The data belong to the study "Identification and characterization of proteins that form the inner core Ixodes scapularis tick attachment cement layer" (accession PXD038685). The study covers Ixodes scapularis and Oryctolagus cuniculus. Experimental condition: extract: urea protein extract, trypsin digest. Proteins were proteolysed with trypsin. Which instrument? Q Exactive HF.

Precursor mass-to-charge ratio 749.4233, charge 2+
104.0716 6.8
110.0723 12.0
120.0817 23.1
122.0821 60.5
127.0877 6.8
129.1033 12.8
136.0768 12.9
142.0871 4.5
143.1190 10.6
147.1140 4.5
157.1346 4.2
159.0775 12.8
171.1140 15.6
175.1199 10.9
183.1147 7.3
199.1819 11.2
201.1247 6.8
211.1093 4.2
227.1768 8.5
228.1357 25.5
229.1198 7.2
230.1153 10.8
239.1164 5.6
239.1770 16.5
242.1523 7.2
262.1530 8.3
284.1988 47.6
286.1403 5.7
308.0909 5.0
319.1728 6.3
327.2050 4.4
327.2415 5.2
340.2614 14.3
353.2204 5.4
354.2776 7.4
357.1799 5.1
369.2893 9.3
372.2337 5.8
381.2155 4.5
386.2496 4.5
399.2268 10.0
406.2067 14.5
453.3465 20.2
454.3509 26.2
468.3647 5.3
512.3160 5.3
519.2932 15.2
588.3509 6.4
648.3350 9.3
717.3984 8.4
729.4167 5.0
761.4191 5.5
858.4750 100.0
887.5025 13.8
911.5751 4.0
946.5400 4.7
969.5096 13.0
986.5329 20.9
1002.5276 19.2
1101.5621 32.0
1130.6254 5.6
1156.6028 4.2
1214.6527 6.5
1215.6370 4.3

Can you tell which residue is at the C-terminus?
That is arginine (R).

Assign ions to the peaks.
175.12: y1, 262.15: y2, 319.17: y3, 406.21: y4, 519.29: y5, 648.34: y6, 761.42: y7, 381.22: y7^2, 858.48: y8, 986.53: y9, 1101.56: y10, 1214.65: y11, 171.11: b2, 284.20: b3, 512.32: b5, 969.51: y9-17, 143.12: a2, 183.11: int. LS-18, 199.18: int. LL-28, 201.12: int. LS, 227.18: int. LL, 229.12: int. LD, 357.18: int. LDQ, 399.23: int. GLLD

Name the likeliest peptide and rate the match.
LGLLDQPLELSGSR (very strong, 99%)

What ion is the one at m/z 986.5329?
The ion observed at m/z 986.5329 is y9. It represents the last 9 residues (QPLELSGSR), charge 1+.